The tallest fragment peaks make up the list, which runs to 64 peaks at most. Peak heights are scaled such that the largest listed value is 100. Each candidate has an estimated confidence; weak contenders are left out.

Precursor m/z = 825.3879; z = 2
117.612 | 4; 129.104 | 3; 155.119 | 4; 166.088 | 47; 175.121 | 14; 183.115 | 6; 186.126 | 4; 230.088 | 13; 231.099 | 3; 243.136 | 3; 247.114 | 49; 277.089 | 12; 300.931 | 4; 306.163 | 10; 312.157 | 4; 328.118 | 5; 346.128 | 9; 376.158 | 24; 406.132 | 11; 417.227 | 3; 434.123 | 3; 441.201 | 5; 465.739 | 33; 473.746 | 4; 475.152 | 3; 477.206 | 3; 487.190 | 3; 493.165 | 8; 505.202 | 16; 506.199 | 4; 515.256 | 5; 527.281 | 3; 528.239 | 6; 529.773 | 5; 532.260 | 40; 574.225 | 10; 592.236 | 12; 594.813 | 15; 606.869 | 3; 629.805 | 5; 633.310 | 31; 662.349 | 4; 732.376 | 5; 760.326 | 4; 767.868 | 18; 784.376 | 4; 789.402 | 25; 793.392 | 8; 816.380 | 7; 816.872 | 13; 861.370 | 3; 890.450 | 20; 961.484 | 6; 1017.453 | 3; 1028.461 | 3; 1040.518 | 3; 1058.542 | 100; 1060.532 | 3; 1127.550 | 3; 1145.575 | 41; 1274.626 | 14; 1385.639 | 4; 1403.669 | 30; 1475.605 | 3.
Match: VM(+15.99)EESPATGVTPEMR
Confidence: very high, 99%
Formula: C67H112N18O26S2
Precursor error: +10.7 ppm
Intensity explained: 73%
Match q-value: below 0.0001
Residues the ladder does not order: V1-M2, P12-E13
Interpreted peaks: [(1058.542, "y10"), (247.114, "b2"), (1145.575, "y11"), (532.260, "y4"), (633.310, "y5"), (1403.669, "y13"), (789.402, "y7"), (376.158, "b3"), (890.450, "y8"), (505.202, "b4"), (1274.626, "y12"), (175.121, "y1"), (816.872, "precursor-NH3^2+"), (592.236, "b5"), (277.089, "M(+15.99)E internal"), (406.132, "M(+15.99)EE internal"), (306.163, "y2"), (574.225, "b5-H2O"), (346.128, "EES internal"), (793.392, "precursor-CH4SO^2+"), (493.165, "M(+15.99)EES internal"), (816.380, "precursor-H2O^2+"), (183.115, "b2-CH4SO"), (961.484, "y9"), (528.239, "b5-CH4SO"), (529.773, "y10^2+"), (732.376, "y6"), (441.201, "b4-CH4SO"), (328.118, "EES-H2O internal"), (312.157, "b3-CH4SO"), (760.326, "b7"), (861.370, "b8"), (487.190, "b4-H2O"), (477.206, "a4")]

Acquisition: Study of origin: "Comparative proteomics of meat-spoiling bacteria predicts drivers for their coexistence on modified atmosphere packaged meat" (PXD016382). Recorded for this sample: material: bacterial cells; medium: meat simulation medium; time: exponential growth phase. The protease used was trypsin. Tandem mass spectra were obtained on Q Exactive HF-X by means of HCD fragmentation.